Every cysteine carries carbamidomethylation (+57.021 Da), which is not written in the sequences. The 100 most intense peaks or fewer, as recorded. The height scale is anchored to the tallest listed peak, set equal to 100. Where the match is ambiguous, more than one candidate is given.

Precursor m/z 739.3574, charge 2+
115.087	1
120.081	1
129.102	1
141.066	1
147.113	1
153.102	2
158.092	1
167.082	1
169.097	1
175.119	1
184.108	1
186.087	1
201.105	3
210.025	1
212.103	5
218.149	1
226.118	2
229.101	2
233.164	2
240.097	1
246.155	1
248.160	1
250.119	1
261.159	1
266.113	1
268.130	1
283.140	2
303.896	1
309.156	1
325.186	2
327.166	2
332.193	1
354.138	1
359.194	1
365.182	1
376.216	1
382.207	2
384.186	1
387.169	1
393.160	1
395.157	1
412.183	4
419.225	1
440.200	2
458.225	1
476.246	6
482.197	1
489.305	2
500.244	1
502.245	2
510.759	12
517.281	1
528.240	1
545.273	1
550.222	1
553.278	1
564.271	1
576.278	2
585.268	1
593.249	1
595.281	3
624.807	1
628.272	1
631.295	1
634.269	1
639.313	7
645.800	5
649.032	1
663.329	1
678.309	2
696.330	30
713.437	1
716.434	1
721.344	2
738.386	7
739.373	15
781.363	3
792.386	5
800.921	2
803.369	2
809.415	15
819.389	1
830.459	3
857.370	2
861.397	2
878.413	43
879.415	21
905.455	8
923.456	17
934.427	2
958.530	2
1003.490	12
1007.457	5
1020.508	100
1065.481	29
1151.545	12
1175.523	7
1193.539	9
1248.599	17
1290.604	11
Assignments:
m/z 129.102: y1-H2O
m/z 141.066: b2-H2O
m/z 147.113: y1
m/z 158.092: int(NA-CO)
m/z 169.097: int(AP)
m/z 186.087: int(NA)
m/z 201.105: int(PM-CO)
m/z 212.103: b3-H2O
m/z 218.149: y2
m/z 229.101: int(PM)
m/z 309.156: b4-H2O
m/z 325.186: int(PNI)
m/z 327.166: b4
m/z 332.193: y3
m/z 382.207: int(PNIG)
m/z 419.225: y4
m/z 440.200: b5-H2O
m/z 476.246: y5
m/z 502.245: y10-NH3 2+
m/z 510.759: y10 2+
m/z 545.273: int(PNIGY)
m/z 553.278: int(PMPNI)
m/z 576.278: y11 2+
m/z 624.807: y12 2+
m/z 639.313: y6
m/z 696.330: y7
m/z 792.386: y8-NH3
m/z 809.415: y8
m/z 905.455: y9-H2O
m/z 923.456: y9
m/z 1003.490: y10-NH3
m/z 1020.508: y10
m/z 1151.545: y11
m/z 1248.599: y12
Peptide matches:
  GTAPMPNIGYGSNAK (confident)
Mods: none | Calculated monoisotopic mass: 1476.7031 Da | Explained intensity: 56% | Bond coverage: 12 of 14 | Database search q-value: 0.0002 | Protein match: 60S ribosomal protein L32 (PPAR00522_LOCUS6170, A0A7S0UUS7) | Measured neutral mass: 1476.700 Da
Likely interfering peptide: FLEQQNQVLQTK (2+), giving y2 248.160, b2 261.159, y3 376.216, y4 489.305, y6 716.434, y8 958.530

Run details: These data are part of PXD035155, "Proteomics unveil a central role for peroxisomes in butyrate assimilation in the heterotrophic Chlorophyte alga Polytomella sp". The sample under study is from Polytomella sp. SAG 198.80. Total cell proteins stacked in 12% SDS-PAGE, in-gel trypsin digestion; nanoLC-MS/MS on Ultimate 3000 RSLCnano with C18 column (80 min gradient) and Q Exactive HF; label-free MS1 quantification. Experimental condition: strain: SAG 198.80; material: cells; medium: HAP medium with acetate (1 gC/L); time: exponential growth phase. Proteins were subjected to digestion with trypsin. Measurements were performed with Q Exactive HF as the instrument.